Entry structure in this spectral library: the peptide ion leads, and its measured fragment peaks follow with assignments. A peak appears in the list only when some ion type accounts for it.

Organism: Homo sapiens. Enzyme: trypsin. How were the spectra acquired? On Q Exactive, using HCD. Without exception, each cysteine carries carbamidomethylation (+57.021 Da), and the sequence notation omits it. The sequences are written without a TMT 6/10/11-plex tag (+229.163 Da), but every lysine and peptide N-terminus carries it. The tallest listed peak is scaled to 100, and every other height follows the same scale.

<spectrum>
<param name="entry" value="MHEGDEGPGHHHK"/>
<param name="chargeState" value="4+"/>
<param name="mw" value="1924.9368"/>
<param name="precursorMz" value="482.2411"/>
<mz>230.170 249.638 257.171 275.125 325.700 333.216 361.210 376.276 394.230 400.185 470.274 471.268 484.212 493.215 498.269 499.778 513.335 650.391 985.428</mz>
<intensity>78 33 15 7 11 31 79 100 14 29 30 30 10 14 45 13 96 12 11</intensity>
<ion>"cleaved tag" "b2++" "y2++" "int(HH)" "y3++" "a1" "b1" "y1" "y4++" "b5++" "a2" "y6++" "b7-H2O++" "b7++" "b2" "y7++" "y2" "y3" "b7"</ion>
</spectrum>
How sure: very strong, 99%

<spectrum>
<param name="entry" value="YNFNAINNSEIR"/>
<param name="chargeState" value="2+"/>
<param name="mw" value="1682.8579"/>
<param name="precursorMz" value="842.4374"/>
<mz>120.081 158.092 175.119 230.170 271.177 288.203 365.239 393.233 507.276 654.341 732.359 768.385 833.432 833.923 839.425 916.483 952.504 1291.641</mz>
<intensity>4 4 31 100 8 32 10 21 24 6 6 20 10 18 29 7 17 27</intensity>
<ion>"imm F" "y1-NH3" "y1" "cleaved tag" "y2-NH3" "y2" "a1" "b1" "b2" "b3" "y6" "b4" "prec-H2O++" "prec-NH3++" "b5" "y8" "b6" "y11"</ion>
</spectrum>
How sure: very strong, 99%

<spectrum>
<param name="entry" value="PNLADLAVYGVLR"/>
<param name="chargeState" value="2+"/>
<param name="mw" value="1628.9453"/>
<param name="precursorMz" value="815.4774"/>
<mz>136.076 158.092 175.119 221.092 230.170 271.176 288.203 300.155 320.160 413.271 441.266 444.293 526.355 554.350 590.329 597.392 607.357 625.387 706.423 740.414 777.462 806.475 806.964 853.498 890.546 896.540 924.535 1005.572 1023.603 1076.609 1186.665 1189.694 1243.684 1286.714 1303.735</mz>
<intensity>18 10 55 5 100 16 7 7 11 12 32 13 27 24 8 5 12 15 7 80 10 4 8 33 96 4 62 16 33 28 8 15 13 6 13</intensity>
<ion>"imm Y" "y1-NH3" "y1" "int(YG)" "cleaved tag" "y2-NH3" "y2" "int(LAD)" "int(VYG)" "a2" "b2" "y4" "a3" "b3" "y5-NH3" "a4" "y5" "b4" "y6" "b5" "y7" "prec-H2O++" "prec-NH3++" "b6" "y8" "a7" "b7" "y9" "b8" "y10" "b9" "y11" "b10" "y12-NH3" "y12"</ion>
</spectrum>
How sure: very strong, 99%